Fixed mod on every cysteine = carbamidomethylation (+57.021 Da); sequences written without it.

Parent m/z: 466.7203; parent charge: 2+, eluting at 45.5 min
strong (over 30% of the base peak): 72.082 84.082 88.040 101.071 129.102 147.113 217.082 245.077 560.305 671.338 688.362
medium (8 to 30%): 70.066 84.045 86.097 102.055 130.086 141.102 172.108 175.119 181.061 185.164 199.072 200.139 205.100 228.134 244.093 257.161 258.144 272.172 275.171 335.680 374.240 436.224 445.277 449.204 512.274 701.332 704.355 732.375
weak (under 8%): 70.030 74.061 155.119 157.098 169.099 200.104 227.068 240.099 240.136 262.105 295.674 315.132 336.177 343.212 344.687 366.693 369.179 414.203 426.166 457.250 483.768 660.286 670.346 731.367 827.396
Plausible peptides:
1) DEQDAVQK | 99%
Mods: none | Chemical formula: C37H61N11O17 | Calculated monoisotopic mass: 931.4247 Da | Mass error: +1.5 ppm | Share of listed intensity explained: 68% | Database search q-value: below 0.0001
Ions assigned:
72.082 → immonium V
84.045 → immonium E-H2O
84.082 → immonium K-NH3
88.040 → a1
101.071 → immonium Q
102.055 → immonium E
129.102 → y1-H2O
130.086 → y1-NH3
147.113 → y1
200.139 → VQ-CO internal
217.082 → a2
227.068 → b2-H2O
228.134 → VQ internal
244.093 → QD internal
245.077 → b2
257.161 → y2-H2O
258.144 → y2-NH3
275.171 → y2
315.132 → QDA internal
335.680 → y6-H2O++
344.687 → y6++
374.240 → y3
445.277 → y4
560.305 → y5
670.346 → y6-H2O
671.338 → y6-NH3
688.362 → y6

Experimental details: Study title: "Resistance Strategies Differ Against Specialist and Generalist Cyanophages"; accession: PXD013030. Sample conditions: organism: Synechococcus; treatment: cyanophage infection. The proteins had been digested by trypsin. Peptides were fragmented with HCD and the spectra were recorded on Q Exactive.